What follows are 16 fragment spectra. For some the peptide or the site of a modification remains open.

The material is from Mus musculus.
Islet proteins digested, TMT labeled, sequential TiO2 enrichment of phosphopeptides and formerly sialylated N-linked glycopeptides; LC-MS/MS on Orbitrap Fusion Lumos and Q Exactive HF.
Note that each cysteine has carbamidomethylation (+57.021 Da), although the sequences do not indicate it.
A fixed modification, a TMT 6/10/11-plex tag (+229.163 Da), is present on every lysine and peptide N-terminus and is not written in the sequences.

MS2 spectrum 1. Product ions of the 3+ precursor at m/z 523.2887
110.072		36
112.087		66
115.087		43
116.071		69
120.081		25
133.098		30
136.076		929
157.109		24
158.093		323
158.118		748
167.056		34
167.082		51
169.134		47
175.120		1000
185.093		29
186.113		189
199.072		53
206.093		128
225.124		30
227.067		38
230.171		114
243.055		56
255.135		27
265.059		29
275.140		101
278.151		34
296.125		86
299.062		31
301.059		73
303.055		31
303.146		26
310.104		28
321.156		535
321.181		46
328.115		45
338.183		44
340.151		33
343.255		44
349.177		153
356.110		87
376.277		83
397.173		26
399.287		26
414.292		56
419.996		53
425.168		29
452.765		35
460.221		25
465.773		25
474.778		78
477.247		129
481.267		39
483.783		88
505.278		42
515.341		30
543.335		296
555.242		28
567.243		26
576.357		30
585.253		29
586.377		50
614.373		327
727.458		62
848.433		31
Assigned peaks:
| m/z | ion |
|---|---|
| 112.087 | immonium R-NH3 |
| 157.109 | y1-H2O |
| 158.093 | y1-NH3 |
| 175.120 | y1 |
| 230.171 | tag ion |
| 414.292 | b2 |
| 515.341 | a3 |
| 543.335 | b3 |
| 586.377 | a4 |
| 614.373 | b4 |
| 727.458 | b5 |
Top candidate: AIEALTRS[Phospho]ELR 0.85; AIEALT[Phospho]RSELR 0.15
The site of the modification is ambiguous.
Calculated mass: 1566.8334 Da

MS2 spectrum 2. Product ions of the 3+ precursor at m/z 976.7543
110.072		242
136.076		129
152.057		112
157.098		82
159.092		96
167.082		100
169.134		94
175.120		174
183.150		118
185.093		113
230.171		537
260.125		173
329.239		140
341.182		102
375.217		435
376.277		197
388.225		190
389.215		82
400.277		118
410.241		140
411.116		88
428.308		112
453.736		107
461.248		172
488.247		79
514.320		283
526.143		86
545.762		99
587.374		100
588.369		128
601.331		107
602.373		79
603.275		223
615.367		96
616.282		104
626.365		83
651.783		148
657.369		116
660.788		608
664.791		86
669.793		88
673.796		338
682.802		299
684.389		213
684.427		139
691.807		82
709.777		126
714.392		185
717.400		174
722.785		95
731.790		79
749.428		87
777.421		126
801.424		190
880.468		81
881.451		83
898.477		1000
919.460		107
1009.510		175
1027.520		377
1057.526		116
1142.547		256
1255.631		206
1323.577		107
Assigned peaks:
| m/z | ion |
|---|---|
| 110.072 | immonium H |
| 175.120 | y1 |
| 230.171 | tag ion |
| 341.182 | SGPV internal |
| 400.277 | b2 |
| 461.248 | y4 |
| 514.320 | b3 |
| 587.374 | a4 |
| 615.367 | b4 |
| 657.369 | y6 |
| 684.389 | b5-H3PO4 |
| 714.392 | y7 |
| 731.790 | b11-H3PO4++ |
| 801.424 | y8 |
| 880.468 | y9-H2O |
| 881.451 | y9-NH3 |
| 898.477 | y9 |
| 1009.510 | y10-H2O |
| 1027.520 | y10 |
| 1142.547 | y11 |
| 1255.631 | y12 |
Top candidate: GLNTS[Phospho]HES[Phospho]DDDILDEPSGPVGTQR 0.95
Calculated mass: 2927.2426 Da
From protein: Rho guanine nucleotide exchange factor 16 (Arhgef16, Q3U5C8)

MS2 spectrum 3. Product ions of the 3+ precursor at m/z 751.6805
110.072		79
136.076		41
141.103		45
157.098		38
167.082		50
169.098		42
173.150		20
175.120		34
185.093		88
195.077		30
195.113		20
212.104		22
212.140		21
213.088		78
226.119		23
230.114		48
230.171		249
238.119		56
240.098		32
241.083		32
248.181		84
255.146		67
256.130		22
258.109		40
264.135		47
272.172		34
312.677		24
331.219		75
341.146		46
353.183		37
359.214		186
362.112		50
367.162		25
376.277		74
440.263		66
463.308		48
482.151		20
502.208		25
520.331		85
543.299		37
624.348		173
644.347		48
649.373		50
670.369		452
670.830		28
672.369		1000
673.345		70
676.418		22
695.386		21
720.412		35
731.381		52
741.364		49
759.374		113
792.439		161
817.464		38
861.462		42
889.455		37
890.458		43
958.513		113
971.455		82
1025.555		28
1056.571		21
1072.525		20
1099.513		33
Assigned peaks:
| m/z | ion |
|---|---|
| 175.120 | y1 |
| 230.171 | tag ion |
| 238.119 | APS-H2O internal |
| 255.146 | y2-NH3 |
| 256.130 | APS internal |
| 272.172 | y2 |
| 312.677 | y6++ |
| 331.219 | a1 |
| 353.183 | PAPS internal |
| 359.214 | b1 |
| 362.112 | PPS[Phospho] internal |
| 440.263 | y4 |
| 543.299 | b3 |
| 624.348 | y6 |
| 695.386 | y7 |
| 731.381 | a5 |
| 741.364 | b5-H2O |
| 759.374 | b5 |
| 792.439 | y8 |
| 861.462 | y9-H3PO4 |
| 958.513 | y10-H3PO4 |
| 971.455 | b7 |
Top candidate: EPSESPDQ[Deamidated]PPS[Phospho]PAPSPAPR 0.55; EPSESPDQPPS[Phospho]PAPSPAPR picked at isotope +1 0.35
Deamidation and a 13C precursor both add about 1 Da.
From protein: Zinc finger homeobox protein 2 (Zfhx2, Q2MHN3)

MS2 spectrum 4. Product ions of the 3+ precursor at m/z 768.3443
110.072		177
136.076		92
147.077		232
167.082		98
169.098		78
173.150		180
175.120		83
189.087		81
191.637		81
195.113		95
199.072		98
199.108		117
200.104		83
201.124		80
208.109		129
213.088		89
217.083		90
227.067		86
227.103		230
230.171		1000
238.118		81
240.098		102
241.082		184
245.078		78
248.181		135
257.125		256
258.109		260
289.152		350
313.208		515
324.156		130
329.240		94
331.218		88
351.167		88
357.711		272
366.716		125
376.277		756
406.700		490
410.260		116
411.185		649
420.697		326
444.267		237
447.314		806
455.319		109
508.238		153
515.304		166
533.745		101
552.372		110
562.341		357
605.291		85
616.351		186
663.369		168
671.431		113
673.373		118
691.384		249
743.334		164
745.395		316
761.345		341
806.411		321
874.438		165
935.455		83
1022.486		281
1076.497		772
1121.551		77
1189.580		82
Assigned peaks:
| m/z | ion |
|---|---|
| 230.171 | tag ion |
| 324.156 | PPE internal |
| 376.277 | y1 |
| 410.260 | b2-H3PO4 |
| 411.185 | b1 |
| 447.314 | y2 |
| 508.238 | b2 |
| 562.341 | y3 |
| 605.291 | b3 |
| 673.373 | y4-H2O |
| 691.384 | y4 |
| 761.345 | b5-H3PO4 |
| 806.411 | y5 |
| 935.455 | y6 |
| 1022.486 | y7 |
| 1121.551 | y8 |
Top candidate: T[Phospho]PPSS[Phospho]PPEVSEDEDAK 0.75; T[Phospho]PPS[Phospho]SPPEVSEDEDAK 0.20
The site of the modification is ambiguous.
From protein: RNA-binding motif protein, X-linked 2 (Rbmx2, Q8R0F5)

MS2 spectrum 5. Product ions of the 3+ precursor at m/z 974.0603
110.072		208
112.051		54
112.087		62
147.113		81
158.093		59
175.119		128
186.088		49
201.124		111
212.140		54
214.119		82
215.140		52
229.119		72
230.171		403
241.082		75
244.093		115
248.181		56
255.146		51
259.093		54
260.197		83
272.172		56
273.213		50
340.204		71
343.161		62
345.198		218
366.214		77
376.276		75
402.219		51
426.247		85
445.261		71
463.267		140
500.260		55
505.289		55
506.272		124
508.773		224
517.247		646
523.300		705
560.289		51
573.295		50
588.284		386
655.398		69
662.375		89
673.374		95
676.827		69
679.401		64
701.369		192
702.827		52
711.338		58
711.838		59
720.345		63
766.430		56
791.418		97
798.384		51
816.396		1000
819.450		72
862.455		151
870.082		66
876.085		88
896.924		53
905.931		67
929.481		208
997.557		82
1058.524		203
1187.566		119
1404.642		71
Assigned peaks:
| m/z | ion |
|---|---|
| 110.072 | immonium H |
| 112.087 | immonium R-NH3 |
| 158.093 | y1-NH3 |
| 175.119 | y1 |
| 201.124 | LD-CO internal |
| 229.119 | LD internal |
| 230.171 | tag ion |
| 241.082 | EE-H2O internal |
| 244.093 | GDA internal |
| 255.146 | y2-NH3 |
| 259.093 | EE internal |
| 272.172 | y2 |
| 340.204 | y6++ |
| 345.198 | b1 |
| 402.219 | b2 |
| 426.247 | y4 |
| 500.260 | y9-NH3++ |
| 506.272 | y5-NH3 |
| 508.773 | y9++ |
| 517.247 | b3 |
| 523.300 | y5 |
| 560.289 | a4 |
| 573.295 | y10++ |
| 588.284 | b4 |
| 662.375 | y6-NH3 |
| 673.374 | a5 |
| 679.401 | y6 |
| 701.369 | b5 |
| 791.418 | y7-NH3 |
| 798.384 | b6-H2O |
| 816.396 | b6 |
| 862.455 | y8-NH3 |
| 929.481 | b7 |
| 1058.524 | b8 |
| 1187.566 | b9 |
Top candidate: DGDALDLEES[Phospho]SS[Phospho]S[Phospho]EHAERPPGPR 0.30; DGDALDLEESS[Phospho]S[Phospho]S[Phospho]EHAERPPGPR 0.25; DGDALDLEES[Phospho]S[Phospho]SS[Phospho]EHAERPPGPR 0.25; DGDALDLEES[Phospho]S[Phospho]S[Phospho]SEHAERPPGPR 0.20
The site of the modification is ambiguous.
From protein: Alpha-2A adrenergic receptor (Adra2a, Q01338)

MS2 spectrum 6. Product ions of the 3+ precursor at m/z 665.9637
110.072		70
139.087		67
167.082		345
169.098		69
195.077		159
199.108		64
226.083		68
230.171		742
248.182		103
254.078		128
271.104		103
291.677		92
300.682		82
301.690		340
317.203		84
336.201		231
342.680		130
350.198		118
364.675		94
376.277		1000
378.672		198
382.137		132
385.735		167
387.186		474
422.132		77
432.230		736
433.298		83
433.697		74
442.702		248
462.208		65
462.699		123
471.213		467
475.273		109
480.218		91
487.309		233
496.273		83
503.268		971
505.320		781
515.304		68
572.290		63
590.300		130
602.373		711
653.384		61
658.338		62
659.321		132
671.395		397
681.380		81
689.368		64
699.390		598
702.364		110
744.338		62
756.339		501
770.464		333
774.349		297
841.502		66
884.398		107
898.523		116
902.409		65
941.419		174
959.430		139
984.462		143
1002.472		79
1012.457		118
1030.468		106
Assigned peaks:
| m/z | ion |
|---|---|
| 230.171 | tag ion |
| 301.690 | y3++ |
| 317.203 | b1 |
| 336.201 | y4-H3PO4++ |
| 376.277 | y1 |
| 385.735 | y5-H3PO4++ |
| 432.230 | b2 |
| 475.273 | a3 |
| 487.309 | y2-H2O |
| 503.268 | b3 |
| 505.320 | y2 |
| 572.290 | b4-H2O |
| 590.300 | b4 |
| 602.373 | y3 |
| 659.321 | b5-H3PO4 |
| 671.395 | y4-H3PO4 |
| 770.464 | y5-H3PO4 |
| 774.349 | b6-H3PO4 |
| 841.502 | y6-H3PO4 |
| 898.523 | y7-H3PO4 |
| 902.409 | b7-H3PO4 |
| 959.430 | b8-H3PO4 |
| 1030.468 | b9-H3PO4 |
Top candidate: SDASS[Phospho]DQGAVS[Phospho]PEK 0.95
Calculated mass: 1994.8641 Da

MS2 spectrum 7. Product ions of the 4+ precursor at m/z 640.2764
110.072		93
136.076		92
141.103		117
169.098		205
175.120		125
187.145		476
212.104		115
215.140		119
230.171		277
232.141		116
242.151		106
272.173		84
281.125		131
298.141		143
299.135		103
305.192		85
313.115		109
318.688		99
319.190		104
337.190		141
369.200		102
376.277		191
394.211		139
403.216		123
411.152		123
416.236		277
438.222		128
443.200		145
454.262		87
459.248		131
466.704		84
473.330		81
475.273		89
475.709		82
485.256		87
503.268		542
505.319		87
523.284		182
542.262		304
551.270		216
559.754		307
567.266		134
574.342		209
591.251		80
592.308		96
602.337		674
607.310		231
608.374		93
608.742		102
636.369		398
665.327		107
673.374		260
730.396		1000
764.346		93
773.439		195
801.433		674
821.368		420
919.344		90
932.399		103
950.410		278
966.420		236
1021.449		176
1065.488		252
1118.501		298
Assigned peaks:
| m/z | ion |
|---|---|
| 110.072 | immonium H |
| 175.120 | y1 |
| 230.171 | tag ion |
| 232.141 | y2 |
| 242.151 | GAI internal |
| 298.141 | PAE internal |
| 369.200 | y3 |
| 416.236 | b2 |
| 438.222 | y4-H3PO4 |
| 475.273 | a3 |
| 485.256 | b3-H2O |
| 503.268 | b3 |
| 567.266 | y5-H3PO4 |
| 574.342 | a4 |
| 602.337 | b4 |
| 608.742 | y11-H3PO4++ |
| 673.374 | b5 |
| 730.396 | b6 |
| 773.439 | a7 |
| 801.433 | b7 |
| 919.344 | y8-H3PO4 |
Top candidate: ADSVAGAIQSDPAEGS[Phospho]QES[Phospho]HGR 0.98
Calculated mass: 2557.0686 Da
From protein: Receptor-type tyrosine-protein phosphatase N2 (Ptprn2, P80560)

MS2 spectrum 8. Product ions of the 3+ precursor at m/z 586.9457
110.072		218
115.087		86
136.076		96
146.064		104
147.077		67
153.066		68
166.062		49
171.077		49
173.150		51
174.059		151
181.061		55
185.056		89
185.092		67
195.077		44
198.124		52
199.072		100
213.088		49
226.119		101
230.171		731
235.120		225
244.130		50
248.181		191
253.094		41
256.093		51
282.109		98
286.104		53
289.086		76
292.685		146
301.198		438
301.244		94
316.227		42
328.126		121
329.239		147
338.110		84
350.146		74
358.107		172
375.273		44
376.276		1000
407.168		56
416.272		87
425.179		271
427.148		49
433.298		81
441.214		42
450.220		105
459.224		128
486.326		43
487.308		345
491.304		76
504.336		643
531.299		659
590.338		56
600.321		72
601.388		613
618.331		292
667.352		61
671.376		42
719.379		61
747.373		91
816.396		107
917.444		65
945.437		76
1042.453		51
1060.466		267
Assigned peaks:
| m/z | ion |
|---|---|
| 185.092 | DP-CO internal |
| 198.124 | PQ-CO internal |
| 213.088 | DP internal |
| 226.119 | PQ internal |
| 230.171 | tag ion |
| 292.685 | y3-NH3++ |
| 301.198 | y3++ |
| 301.244 | a1 |
| 329.239 | b1 |
| 376.276 | y1 |
| 416.272 | b2 |
| 486.326 | y2-H2O |
| 487.308 | y2-NH3 |
| 504.336 | y2 |
| 531.299 | b3 |
| 590.338 | a4 |
| 600.321 | b4-H2O |
| 601.388 | y3 |
| 618.331 | b4 |
| 719.379 | a5 |
| 747.373 | b5 |
| 816.396 | b6-H3PO4 |
| 945.437 | b7-H3PO4 |
| 1060.466 | b8-H3PO4 |
Top candidate: VSDSES[Phospho]EDPQK 0.99
Calculated mass: 1757.8126 Da
From protein: Protein IWS1 homolog (Iws1, Q8C1D8)

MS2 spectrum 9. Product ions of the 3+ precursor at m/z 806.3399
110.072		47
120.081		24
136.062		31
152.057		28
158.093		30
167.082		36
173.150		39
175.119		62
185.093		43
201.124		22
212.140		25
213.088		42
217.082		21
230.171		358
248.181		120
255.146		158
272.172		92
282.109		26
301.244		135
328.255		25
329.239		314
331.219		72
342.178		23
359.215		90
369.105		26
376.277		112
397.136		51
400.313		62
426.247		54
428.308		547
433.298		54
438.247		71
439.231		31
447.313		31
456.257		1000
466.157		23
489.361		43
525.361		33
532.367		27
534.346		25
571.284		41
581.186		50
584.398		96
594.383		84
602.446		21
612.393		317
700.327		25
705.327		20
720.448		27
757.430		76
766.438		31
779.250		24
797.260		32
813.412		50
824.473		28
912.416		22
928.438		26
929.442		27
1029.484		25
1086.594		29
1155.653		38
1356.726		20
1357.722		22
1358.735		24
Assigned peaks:
| m/z | ion |
|---|---|
| 158.093 | y1-NH3 |
| 167.082 | PS-H2O internal |
| 175.119 | y1 |
| 185.093 | PS internal |
| 213.088 | PD internal |
| 217.082 | DT internal |
| 230.171 | tag ion |
| 255.146 | y2-NH3 |
| 272.172 | y2 |
| 301.244 | a1 |
| 329.239 | b1 |
| 342.178 | y3-NH3 |
| 400.313 | a2 |
| 428.308 | b2 |
| 438.247 | y4-H2O |
| 439.231 | y4-NH3 |
| 456.257 | y4 |
| 525.361 | b3 |
| 571.284 | y5 |
| 584.398 | a4 |
| 594.383 | b4-H2O |
| 612.393 | b4 |
| 700.327 | y6 |
| 813.412 | y7 |
| 824.473 | b6 |
| 928.438 | y8 |
| 929.442 | y8 isotope |
| 1029.484 | y9 |
Top candidate: VVPSPDS[Phospho]DS[Phospho]DTDLEDPSPR 0.85; VVPSPDSDS[Phospho]DT[Phospho]DLEDPSPR 0.05
The site of the modification is ambiguous.
Calculated mass: 2415.9923 Da
From protein: Carbohydrate-responsive element-binding protein (Mlxipl, Q99MZ3)

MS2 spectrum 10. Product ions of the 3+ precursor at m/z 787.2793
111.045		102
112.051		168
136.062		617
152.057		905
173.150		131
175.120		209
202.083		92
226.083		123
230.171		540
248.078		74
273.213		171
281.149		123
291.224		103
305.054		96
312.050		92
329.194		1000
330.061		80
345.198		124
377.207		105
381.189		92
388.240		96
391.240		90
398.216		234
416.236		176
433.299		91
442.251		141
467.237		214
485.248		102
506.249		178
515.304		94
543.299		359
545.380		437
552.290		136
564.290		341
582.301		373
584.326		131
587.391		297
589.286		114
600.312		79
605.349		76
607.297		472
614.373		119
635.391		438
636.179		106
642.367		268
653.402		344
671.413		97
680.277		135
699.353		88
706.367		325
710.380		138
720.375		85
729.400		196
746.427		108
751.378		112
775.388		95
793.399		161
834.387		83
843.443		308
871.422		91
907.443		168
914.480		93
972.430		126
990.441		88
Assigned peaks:
| m/z | ion |
|---|---|
| 175.120 | y1 |
| 230.171 | tag ion |
| 329.194 | y3 |
| 377.207 | b1 |
| 398.216 | y4-H3PO4 |
| 442.251 | b2-CH4SO |
| 485.248 | y5-H3PO4 |
| 506.249 | b2 |
| 543.299 | b3-CH4SO |
| 582.301 | y6-H3PO4 |
| 589.286 | b3-H2O |
| 607.297 | b3 |
| 642.367 | b4-CH4SO |
| 680.277 | y6 |
| 706.367 | b4 |
| 729.400 | b5-CH4SO |
| 775.388 | b5-H2O |
| 793.399 | b5 |
| 843.443 | b6-CH4SO |
| 907.443 | b6 |
| 914.480 | b7-CH4SO |
Top candidate: M[Oxidation]ETVSNAS[Phospho]S[Phospho]S[Phospho]SNPSS[Phospho]PGR 0.25; M[Oxidation]ETVSNAS[Phospho]S[Phospho]SS[Phospho]NPSS[Phospho]PGR 0.20; M[Oxidation]ETVSNAS[Phospho]SS[Phospho]S[Phospho]NPSS[Phospho]PGR 0.20; M[Oxidation]ETVSNASS[Phospho]S[Phospho]S[Phospho]NPSS[Phospho]PGR 0.15
The site of the modification is ambiguous.

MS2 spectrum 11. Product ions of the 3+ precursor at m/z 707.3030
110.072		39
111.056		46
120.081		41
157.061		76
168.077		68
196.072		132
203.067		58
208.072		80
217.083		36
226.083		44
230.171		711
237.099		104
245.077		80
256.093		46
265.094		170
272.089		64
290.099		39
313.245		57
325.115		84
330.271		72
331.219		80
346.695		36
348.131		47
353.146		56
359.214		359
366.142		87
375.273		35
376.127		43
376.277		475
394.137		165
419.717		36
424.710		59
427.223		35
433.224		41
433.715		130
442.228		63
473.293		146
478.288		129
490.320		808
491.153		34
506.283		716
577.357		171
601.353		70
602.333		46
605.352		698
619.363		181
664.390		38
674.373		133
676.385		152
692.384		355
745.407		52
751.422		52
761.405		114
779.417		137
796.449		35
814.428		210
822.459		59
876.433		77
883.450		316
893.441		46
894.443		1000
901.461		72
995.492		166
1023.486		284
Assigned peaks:
| m/z | ion |
|---|---|
| 120.081 | immonium F |
| 203.067 | SD internal |
| 217.083 | ES internal |
| 230.171 | tag ion |
| 245.077 | DE internal |
| 272.089 | SSD-H2O internal |
| 290.099 | SSD internal |
| 331.219 | a1 |
| 359.214 | b1 |
| 376.277 | y1 |
| 473.293 | y2-NH3 |
| 478.288 | a2 |
| 490.320 | y2 |
| 506.283 | b2 |
| 577.357 | a3 |
| 601.353 | y3-H2O |
| 602.333 | y3-NH3 |
| 605.352 | b3 |
| 619.363 | y3 |
| 664.390 | a4 |
| 674.373 | b4-H2O |
| 676.385 | y4 |
| 692.384 | b4 |
| 745.407 | y5-H3PO4 |
| 751.422 | a5 |
| 761.405 | b5-H2O |
| 779.417 | b5 |
| 876.433 | b6-H2O |
| 894.443 | b6 |
| 995.492 | a7 |
| 1023.486 | b7 |
Top candidate: EFVSSDESS[Phospho]S[Phospho]GENK 0.45; EFVSSDES[Phospho]SS[Phospho]GENK 0.35; EFVSSDES[Phospho]S[Phospho]SGENK 0.15
The site of the modification is ambiguous.
From protein: FACT complex subunit SSRP1 (Ssrp1, Q08943)

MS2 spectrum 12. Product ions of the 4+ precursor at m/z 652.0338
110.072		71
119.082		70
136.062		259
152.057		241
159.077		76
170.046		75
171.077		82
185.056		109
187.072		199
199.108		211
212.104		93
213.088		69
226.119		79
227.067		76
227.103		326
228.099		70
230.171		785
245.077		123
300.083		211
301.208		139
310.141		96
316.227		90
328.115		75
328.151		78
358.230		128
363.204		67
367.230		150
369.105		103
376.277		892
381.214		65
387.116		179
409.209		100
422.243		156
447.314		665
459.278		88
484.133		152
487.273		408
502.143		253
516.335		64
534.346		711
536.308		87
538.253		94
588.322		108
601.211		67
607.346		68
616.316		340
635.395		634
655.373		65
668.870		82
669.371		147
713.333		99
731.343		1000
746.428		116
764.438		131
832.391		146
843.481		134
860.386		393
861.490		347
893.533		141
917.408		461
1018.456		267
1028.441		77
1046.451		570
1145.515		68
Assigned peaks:
| m/z | ion |
|---|---|
| 159.077 | SA internal |
| 187.072 | GE internal |
| 199.108 | PE-CO internal |
| 213.088 | DP internal |
| 227.067 | ED-H2O internal |
| 227.103 | PE internal |
| 230.171 | tag ion |
| 245.077 | ED internal |
| 301.208 | b1 |
| 310.141 | PET-H2O internal |
| 328.151 | PET internal |
| 358.230 | b2 |
| 376.277 | y1 |
| 422.243 | y6-H2O++ |
| 447.314 | y2 |
| 459.278 | a3 |
| 487.273 | b3 |
| 516.335 | y3-H2O |
| 534.346 | y3 |
| 588.322 | a4 |
| 616.316 | b4 |
| 635.395 | y4 |
| 713.333 | b5-H2O |
| 731.343 | b5 |
| 746.428 | y5-H2O |
| 764.438 | y5 |
| 832.391 | a6 |
| 843.481 | y6-H2O |
| 860.386 | b6 |
| 861.490 | y6 |
| 917.408 | b7 |
| 1018.456 | a8 |
| 1028.441 | b8-H2O |
| 1046.451 | b8 |
| 1145.515 | b9 |
Top candidate: AGEEDEGEVDSDS[Phospho]DPETSAK 0.55; AGEEDEGEVDS[Phospho]DSDPETSAK 0.45
The site of the modification is ambiguous.

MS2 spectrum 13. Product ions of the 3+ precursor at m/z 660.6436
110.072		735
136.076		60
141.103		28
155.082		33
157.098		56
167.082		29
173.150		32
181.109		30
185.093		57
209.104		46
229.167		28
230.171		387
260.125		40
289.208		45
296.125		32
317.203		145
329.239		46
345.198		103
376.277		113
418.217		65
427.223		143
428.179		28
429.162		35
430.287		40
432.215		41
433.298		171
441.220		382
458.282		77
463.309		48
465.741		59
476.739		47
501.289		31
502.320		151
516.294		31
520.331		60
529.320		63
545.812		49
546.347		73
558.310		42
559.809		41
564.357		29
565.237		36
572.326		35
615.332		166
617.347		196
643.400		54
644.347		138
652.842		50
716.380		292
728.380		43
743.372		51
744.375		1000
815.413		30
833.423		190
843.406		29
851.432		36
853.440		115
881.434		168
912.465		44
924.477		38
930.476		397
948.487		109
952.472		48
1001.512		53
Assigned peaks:
| m/z | ion |
|---|---|
| 110.072 | immonium H |
| 157.098 | PS-CO internal |
| 167.082 | PS-H2O internal |
| 181.109 | HA-CO internal |
| 185.093 | PS internal |
| 209.104 | HA internal |
| 230.171 | tag ion |
| 289.208 | a1 |
| 317.203 | b1 |
| 376.277 | y1 |
| 428.179 | PSGGE internal |
| 429.162 | PSED internal |
| 432.215 | b7-H2O++ |
| 433.298 | y2 |
| 441.220 | b7++ |
| 465.741 | y7-H3PO4++ |
| 476.739 | b8++ |
| 501.289 | b3 |
| 502.320 | y3-H3PO4 |
| 558.310 | b4 |
| 565.237 | PSGGEH internal |
| 615.332 | b5 |
| 617.347 | y4-H3PO4 |
| 716.380 | a6 |
| 744.375 | b6 |
| 833.423 | y6-H3PO4 |
| 853.440 | a7 |
| 881.434 | b7 |
| 924.477 | a8 |
| 930.476 | y7-H3PO4 |
| 952.472 | b8 |
| 1001.512 | y8-H3PO4 |
Top candidate: SPSGGEHAPSEDS[Phospho]GK 0.95; SPSGGEHAPS[Phospho]EDSGK 0.05
The site of the modification is ambiguous.
Calculated mass: 1978.9039 Da
From protein: Phosphatidylinositol-3-phosphate phosphatase MTMR7 (Mtmr7, Q9Z2C9)

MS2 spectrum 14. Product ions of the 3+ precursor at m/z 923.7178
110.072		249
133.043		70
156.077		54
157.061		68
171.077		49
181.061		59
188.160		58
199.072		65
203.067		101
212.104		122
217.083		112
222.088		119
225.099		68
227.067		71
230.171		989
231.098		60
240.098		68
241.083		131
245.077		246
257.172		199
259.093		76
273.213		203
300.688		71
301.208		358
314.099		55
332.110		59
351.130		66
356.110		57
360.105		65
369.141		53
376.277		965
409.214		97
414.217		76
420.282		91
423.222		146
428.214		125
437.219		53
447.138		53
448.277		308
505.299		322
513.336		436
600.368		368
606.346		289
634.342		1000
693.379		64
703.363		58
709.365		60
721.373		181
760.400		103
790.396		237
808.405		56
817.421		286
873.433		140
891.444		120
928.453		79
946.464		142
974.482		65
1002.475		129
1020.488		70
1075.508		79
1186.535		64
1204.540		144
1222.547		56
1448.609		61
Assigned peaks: -
Top candidate: unidentified

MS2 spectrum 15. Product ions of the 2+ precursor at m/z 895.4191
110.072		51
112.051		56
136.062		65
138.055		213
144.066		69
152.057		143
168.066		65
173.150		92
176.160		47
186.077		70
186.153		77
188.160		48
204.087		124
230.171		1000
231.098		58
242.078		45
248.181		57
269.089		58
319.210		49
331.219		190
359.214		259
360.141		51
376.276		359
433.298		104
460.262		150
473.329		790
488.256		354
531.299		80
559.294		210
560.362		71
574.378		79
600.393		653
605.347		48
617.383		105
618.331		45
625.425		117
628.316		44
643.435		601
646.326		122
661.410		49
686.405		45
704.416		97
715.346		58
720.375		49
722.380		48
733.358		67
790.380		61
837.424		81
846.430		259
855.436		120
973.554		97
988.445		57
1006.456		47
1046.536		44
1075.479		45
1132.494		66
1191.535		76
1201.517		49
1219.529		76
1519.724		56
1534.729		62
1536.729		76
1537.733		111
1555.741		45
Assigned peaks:
| m/z | ion |
|---|---|
| 230.171 | tag ion |
| 331.219 | a1 |
| 359.214 | b1 |
| 376.276 | y1 |
| 460.262 | a2 |
| 473.329 | y2 |
| 488.256 | b2 |
| 531.299 | a3 |
| 559.294 | b3 |
| 560.362 | y3 |
| 617.383 | y4 |
| 618.331 | a4 |
| 628.316 | b4-H2O |
| 646.326 | b4 |
| 686.405 | y5-H2O |
| 704.416 | y5 |
| 715.346 | b5-H2O |
| 733.358 | b5 |
| 790.380 | b6 |
| 846.430 | precursor-H3PO4++ |
| 988.445 | b8-H3PO4 |
| 1046.536 | y9-H3PO4 |
| 1075.479 | b9-H3PO4 |
| 1132.494 | b10-H3PO4 |
| 1219.529 | b11-H3PO4 |
Top candidate: EEASSGS[Phospho]ESGSPK 0.50; EEASSGSES[Phospho]GSPK 0.45
The site of the modification is ambiguous.
From protein: Chromodomain-helicase-DNA-binding protein 2 (Chd2, E9PZM4)

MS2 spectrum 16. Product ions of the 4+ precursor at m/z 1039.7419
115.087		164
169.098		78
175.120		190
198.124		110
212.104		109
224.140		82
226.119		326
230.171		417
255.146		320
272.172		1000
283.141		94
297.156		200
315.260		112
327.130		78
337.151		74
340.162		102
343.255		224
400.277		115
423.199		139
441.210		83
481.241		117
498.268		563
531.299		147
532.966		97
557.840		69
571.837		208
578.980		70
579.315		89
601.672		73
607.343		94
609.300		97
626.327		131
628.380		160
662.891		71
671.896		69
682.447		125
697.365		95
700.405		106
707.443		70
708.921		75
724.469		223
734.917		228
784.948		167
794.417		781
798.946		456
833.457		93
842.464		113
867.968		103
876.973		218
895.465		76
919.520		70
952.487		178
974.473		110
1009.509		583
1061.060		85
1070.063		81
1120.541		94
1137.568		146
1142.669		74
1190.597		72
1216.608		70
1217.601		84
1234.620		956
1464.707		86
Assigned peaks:
| m/z | ion |
|---|---|
| 169.098 | PA internal |
| 175.120 | y1 |
| 198.124 | PQ-CO internal |
| 226.119 | PQ internal |
| 230.171 | tag ion |
| 255.146 | y2-NH3 |
| 272.172 | y2 |
| 283.141 | PQG internal |
| 297.156 | PAQ internal |
| 315.260 | a1 |
| 340.162 | PQGG internal |
| 343.255 | b1 |
| 400.277 | b2 |
| 441.210 | PQGGT internal |
| 481.241 | y4-NH3 |
| 498.268 | y4 |
| 571.837 | b9++ |
| 609.300 | y5-NH3 |
| 626.327 | y5 |
| 628.380 | b10++ |
| 662.891 | b11-H2O++ |
| 671.896 | b11++ |
| 697.365 | y6 |
| 700.405 | b12++ |
| 707.443 | b5-NH3 |
| 724.469 | b5 |
| 734.917 | b13-H3PO4++ |
| 794.417 | y7 |
| 798.946 | b14-H3PO4++ |
| 842.464 | b15-H3PO4++ |
| 895.465 | y8 |
| 952.487 | y9 |
| 1009.509 | y10 |
| 1120.541 | y11-NH3 |
| 1137.568 | y11 |
| 1142.669 | b9 |
| 1216.608 | y12-H2O |
| 1217.601 | y12-NH3 |
| 1234.620 | y12 |
| 1464.707 | y14 |
Top candidate: LGPARPPSHLSGS[Phospho]QSSLGS[Phospho]EAGTGATEPQGGTPAQPEPR 0.35; LGPARPPSHLSGS[Phospho]QSS[Phospho]LGSEAGTGATEPQGGTPAQPEPR 0.20; LGPARPPSHLSGS[Phospho]QSSLGSEAGT[Phospho]GATEPQGGTPAQPEPR 0.20
The site of the modification is ambiguous.